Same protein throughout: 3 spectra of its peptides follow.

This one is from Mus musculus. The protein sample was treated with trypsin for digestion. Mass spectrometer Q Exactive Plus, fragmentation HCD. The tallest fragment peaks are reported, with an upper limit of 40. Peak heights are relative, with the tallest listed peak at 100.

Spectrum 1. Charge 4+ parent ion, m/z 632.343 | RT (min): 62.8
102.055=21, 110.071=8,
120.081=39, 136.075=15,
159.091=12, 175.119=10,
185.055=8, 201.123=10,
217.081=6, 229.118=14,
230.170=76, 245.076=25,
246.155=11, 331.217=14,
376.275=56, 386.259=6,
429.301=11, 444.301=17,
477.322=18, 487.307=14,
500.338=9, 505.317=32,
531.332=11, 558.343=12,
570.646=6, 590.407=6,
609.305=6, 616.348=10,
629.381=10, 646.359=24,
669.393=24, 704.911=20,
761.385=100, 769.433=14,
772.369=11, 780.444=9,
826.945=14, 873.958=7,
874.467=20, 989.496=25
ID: [+229.1629]-TLSDDLDEAAK[+229.1629]EFQEK[+229.1629]
P(correct): 0.99
What each peak is: 761.385 b5 | 230.170 tag ion | 376.275 y1 | 120.081 Imm-F | 505.317 y2 | 989.496 b7 | 245.076 int(DE) | 669.393 y7++ | 646.359 b4 | 102.055 Imm-E | 874.467 b6 | 704.911 y8++ | 444.301 b2 | 769.433 y9++ | 826.945 y10++ | 487.307 y2-H2O | 331.217 b1 | 229.118 int(DL) | 558.343 int(AK[+229.1629]E) | 531.332 b3 | 429.301 int(AK[+229.1629]) | 616.348 y3-NH3 | 629.381 int(EAAK[+229.1629]) | 201.123 int(LS) | 780.444 y4 | 500.338 int(AAK[+229.1629]) | 873.958 b12++ | 217.081 int(DE-CO)

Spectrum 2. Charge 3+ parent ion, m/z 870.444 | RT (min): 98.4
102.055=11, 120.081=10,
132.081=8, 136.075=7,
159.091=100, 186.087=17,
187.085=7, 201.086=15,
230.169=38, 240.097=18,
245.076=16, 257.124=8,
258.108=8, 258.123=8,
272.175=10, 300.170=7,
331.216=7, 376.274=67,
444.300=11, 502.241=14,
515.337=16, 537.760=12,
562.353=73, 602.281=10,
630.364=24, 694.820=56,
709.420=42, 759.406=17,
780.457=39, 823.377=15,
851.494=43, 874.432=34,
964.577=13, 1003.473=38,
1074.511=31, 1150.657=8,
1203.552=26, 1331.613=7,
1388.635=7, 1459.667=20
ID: [+229.1629]-TLADEDEAEQGAWLAAFWK[+229.1629]
P(correct): 0.99
What each peak is: 159.091 Imm-W | 562.353 y2 | 376.274 y1 | 851.494 y5 | 709.420 y3 | 780.457 y4 | 230.169 tag ion | 1003.473 b7 | 874.432 b6 | 1074.511 b8 | 1203.552 b9 | 630.364 b4 | 1459.667 b12 | 240.097 int(EQ-H2O) | 759.406 b5 | 186.087 int(QG) | 245.076 int(DE) | 515.337 b3 | 201.086 int(EA) | 964.577 y6 | 102.055 Imm-E | 444.300 b2 | 120.081 Imm-F | 272.175 int(WL-CO) | 1150.657 y7 | 258.108 int(EQ) | 257.124 int(QGA) | 258.123 int(AW) | 1388.635 b11 | 300.170 int(WL) | 1331.613 b10 | 331.216 b1

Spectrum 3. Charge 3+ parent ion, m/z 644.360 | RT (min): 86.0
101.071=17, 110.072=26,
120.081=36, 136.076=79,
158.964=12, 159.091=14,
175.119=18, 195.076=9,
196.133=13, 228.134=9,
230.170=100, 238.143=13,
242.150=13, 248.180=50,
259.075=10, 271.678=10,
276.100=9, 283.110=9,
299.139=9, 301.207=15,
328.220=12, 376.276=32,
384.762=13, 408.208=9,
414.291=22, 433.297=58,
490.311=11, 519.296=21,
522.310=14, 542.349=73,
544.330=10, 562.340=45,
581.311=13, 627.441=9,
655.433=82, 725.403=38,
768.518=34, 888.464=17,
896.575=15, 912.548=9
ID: [+229.1629]-ALQLLQM[+15.9949]YYEGK[+229.1629]
P(correct): 0.99
What each peak is: 230.170 tag ion | 655.433 b4 | 136.076 Imm-Y | 542.349 b3 | 433.297 y2 | 562.340 y3 | 725.403 y4 | 768.518 b5 | 376.276 y1 | 414.291 b2 | 101.071 Imm-Q | 888.464 y5 | 896.575 b6 | 301.207 b1 | 242.150 int(LQ) | 544.330 y3-H2O | 276.100 int(QM[+15.9949]) | 627.441 a4

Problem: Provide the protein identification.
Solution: RNA cytidine acetyltransferase (Nat10, Q8K224).

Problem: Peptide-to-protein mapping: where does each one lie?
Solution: ALQLLQMYYEGK (644-655), TLADEDEAEQGAWLAAFWK (751-769), TLSDDLDEAAKEFQEK (932-947).

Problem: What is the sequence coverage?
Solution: 5% of the sequence (47 out of 1024 residues).